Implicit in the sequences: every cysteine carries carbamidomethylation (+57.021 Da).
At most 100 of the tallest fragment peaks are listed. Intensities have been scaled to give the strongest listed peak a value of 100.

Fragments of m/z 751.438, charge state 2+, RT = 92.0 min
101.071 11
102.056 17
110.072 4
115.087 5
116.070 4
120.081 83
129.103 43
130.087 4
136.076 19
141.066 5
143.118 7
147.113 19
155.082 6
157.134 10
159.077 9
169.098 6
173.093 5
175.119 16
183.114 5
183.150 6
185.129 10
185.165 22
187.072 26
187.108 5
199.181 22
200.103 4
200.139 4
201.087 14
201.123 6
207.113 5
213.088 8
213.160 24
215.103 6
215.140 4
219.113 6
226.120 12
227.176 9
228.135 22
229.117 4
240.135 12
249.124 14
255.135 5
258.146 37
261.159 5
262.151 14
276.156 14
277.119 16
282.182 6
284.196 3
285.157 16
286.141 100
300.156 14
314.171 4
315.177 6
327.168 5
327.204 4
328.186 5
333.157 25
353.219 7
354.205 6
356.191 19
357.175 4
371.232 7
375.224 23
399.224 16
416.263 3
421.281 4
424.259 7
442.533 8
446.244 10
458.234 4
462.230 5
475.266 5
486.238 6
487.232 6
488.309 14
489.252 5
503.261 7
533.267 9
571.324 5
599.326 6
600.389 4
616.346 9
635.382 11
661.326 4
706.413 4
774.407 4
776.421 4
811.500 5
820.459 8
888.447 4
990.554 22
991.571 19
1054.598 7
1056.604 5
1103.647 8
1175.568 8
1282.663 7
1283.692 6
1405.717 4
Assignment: not identified
Precursor neutral mass: 1500.861 Da

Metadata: Proteins were subjected to digestion with trypsin. Spectrometer: Q Exactive.